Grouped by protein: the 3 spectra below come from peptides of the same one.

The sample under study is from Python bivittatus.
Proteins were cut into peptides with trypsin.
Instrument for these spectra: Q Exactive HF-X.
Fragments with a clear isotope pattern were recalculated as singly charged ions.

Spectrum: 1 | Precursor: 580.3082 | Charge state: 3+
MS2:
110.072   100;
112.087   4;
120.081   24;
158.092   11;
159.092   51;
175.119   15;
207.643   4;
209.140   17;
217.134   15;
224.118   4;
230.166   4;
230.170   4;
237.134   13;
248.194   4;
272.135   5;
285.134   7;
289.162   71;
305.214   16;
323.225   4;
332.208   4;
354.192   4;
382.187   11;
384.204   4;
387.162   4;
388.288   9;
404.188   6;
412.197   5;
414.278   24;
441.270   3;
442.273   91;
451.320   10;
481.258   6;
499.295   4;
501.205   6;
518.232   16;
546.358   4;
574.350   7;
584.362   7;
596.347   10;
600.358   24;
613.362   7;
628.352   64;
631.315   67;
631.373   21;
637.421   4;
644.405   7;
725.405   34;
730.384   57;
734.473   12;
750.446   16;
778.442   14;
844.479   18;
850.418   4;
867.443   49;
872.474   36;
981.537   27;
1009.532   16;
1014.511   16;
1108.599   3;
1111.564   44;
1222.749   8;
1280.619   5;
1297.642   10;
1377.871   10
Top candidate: [+304.2071]-HWPFHVINDGGR
Certainty: confident
Explained peaks: 110.07 immonium H, 112.09 immonium R-17, 120.08 immonium F, 158.09 y1-17, 159.09 immonium W, 175.12 y1, 209.14 internal-HV-28, 237.13 internal-HV, 272.14 y3-17, 285.13 internal-FH, 289.16 y3, 305.21 intact tag, 382.19 internal-PFH, 384.20 internal-FHV, 387.16 y4-17, 404.19 y4, 414.28 a1, 442.27 b1, 481.26 internal-PFHV, 501.21 y5-17, 518.23 y5, 600.36 a2, 628.35 b2, 631.32 y6, 725.41 b3, 730.38 y7, 844.48 a4, 850.42 y8-17, 867.44 y8, 872.47 b4, 981.54 a5, 1009.53 b5, 1014.51 y9, 1108.60 b6, 1111.56 y10, 1280.62 y11-17, 1297.64 y11

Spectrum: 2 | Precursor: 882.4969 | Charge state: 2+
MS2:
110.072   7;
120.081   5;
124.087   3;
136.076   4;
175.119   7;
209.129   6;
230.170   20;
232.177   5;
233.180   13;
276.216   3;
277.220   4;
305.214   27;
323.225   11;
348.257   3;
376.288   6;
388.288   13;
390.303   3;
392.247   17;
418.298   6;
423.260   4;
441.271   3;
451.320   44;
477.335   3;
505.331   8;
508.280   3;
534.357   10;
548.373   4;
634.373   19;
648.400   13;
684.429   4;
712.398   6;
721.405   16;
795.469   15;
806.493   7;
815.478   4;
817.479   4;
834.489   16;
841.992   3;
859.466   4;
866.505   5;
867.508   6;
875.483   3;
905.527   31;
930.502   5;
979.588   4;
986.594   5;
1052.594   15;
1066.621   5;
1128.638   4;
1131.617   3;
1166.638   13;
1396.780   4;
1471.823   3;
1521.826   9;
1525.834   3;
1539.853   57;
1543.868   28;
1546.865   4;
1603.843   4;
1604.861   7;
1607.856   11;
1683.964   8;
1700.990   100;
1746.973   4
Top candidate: [+304.2071]-SLESLAFNM[+15.9949]K[+304.2071]
Certainty: confident
Explained peaks: 120.08 immonium F, 305.21 intact tag, 392.25 b1, 451.32 y1, 477.34 a2, 505.33 b2, 534.36 y2-64, 634.37 b3, 648.40 y3-64, 712.40 y3, 721.41 b4, 795.47 y4-64, 806.49 a5, 834.49 b5, 859.47 y4, 866.51 y5-64, 867.51 y5-64 iso1, 905.53 b6, 930.50 y5, 979.59 y6-64, 1052.59 b7, 1066.62 y7-64, 1166.64 b8

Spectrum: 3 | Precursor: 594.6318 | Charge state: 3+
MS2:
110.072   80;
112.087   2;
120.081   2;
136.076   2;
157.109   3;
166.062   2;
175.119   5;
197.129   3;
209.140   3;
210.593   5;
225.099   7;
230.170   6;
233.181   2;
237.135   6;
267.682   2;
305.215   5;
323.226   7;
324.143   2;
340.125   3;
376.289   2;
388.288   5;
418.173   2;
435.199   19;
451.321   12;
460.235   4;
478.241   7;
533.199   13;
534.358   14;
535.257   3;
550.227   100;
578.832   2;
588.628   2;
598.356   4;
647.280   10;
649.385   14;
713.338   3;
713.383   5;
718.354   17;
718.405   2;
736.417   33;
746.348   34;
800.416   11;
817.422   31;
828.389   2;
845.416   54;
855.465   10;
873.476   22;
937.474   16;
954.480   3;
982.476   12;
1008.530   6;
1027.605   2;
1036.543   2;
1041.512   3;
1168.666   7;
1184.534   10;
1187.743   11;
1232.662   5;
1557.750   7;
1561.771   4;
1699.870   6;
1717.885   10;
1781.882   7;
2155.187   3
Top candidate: RYDDPVVHSDM[+15.9949]K[+304.2071]
Certainty: confident
Explained peaks: 110.07 immonium H, 112.09 immonium R-17, 136.08 immonium Y, 197.13 internal-PV, 209.14 internal-VH-28, 225.10 internal-HS, 237.14 internal-VH, 305.22 intact tag, 324.14 b5^2+, 340.13 internal-HSD, 418.17 b3-17, 435.20 b3, 451.32 y1, 460.24 y5-18^2+, 533.20 b4-17, 534.36 y2-64, 535.26 b9^2+, 550.23 b4, 588.63 precursor-18^3+, 598.36 y2, 647.28 b5, 649.39 y3-64, 713.38 y3, 718.35 a6, 736.42 y4-64, 746.35 b6, 800.42 y4, 817.42 a7, 828.39 b7-17, 845.42 b7, 873.48 y5-64, 937.47 y5, 954.48 a8, 982.48 b8, 1036.54 y6, 1168.67 y8-64, 1184.53 b10, 1232.66 y8, 1781.88 precursor

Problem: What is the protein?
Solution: Heat shock cognate 71 kDa protein-like (LOC103059585, A0A9F2WEE5).

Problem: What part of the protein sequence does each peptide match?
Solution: RYDDPVVHSDMK (77-88), HWPFHVINDGGR (89-100), SLESLAFNMK (541-550).

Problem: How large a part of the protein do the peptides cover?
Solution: A total of 34 of 648 residues (5%).